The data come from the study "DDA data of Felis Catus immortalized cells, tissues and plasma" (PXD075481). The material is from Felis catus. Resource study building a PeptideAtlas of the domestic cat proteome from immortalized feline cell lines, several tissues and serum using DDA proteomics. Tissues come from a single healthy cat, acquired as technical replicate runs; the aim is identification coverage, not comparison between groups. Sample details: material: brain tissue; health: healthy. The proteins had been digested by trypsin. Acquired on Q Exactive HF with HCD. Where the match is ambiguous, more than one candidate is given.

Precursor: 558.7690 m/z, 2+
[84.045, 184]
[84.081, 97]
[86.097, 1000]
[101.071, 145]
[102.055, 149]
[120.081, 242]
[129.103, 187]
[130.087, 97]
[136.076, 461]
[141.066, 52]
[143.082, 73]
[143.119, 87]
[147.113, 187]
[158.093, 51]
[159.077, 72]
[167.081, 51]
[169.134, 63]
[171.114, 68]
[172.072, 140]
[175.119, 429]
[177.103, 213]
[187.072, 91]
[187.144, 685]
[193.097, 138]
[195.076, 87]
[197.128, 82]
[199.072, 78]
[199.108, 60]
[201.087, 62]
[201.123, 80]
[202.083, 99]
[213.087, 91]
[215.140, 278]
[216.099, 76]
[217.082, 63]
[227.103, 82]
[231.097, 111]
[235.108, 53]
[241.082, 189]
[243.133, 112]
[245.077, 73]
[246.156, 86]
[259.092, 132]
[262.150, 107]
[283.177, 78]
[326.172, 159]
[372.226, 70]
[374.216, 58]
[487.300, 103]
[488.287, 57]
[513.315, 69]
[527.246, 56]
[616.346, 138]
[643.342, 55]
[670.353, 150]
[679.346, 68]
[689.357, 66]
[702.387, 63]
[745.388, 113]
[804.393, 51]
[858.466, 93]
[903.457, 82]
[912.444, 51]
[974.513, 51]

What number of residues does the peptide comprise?
A total of 9 residues.

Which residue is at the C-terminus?
Arginine [R].

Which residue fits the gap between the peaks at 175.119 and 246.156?
It works out to 71.037, which fits alanine (A) (residue mass 71.037).

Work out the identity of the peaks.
[(175.12, "y1"), (246.16, "y2"), (374.22, "y3"), (487.30, "y4"), (616.35, "y5"), (745.39, "y6"), (858.47, "y7"), (259.09, "b2"), (158.09, "y1-NH3"), (241.08, "b2-H2O"), (102.06, "a1"), (231.10, "a2"), (84.05, "imm(E-H2O)"), (86.10, "imm(L/I)"), (101.07, "imm(Q)")]

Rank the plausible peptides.
EELEELQAR
Estimated confidence: strong, 90%

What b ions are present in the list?
b2.

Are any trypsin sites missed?
None present.

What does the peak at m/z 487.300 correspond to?
What appears at m/z 487.300 is y4, namely the last 4 residues (LQAR), charge 1+.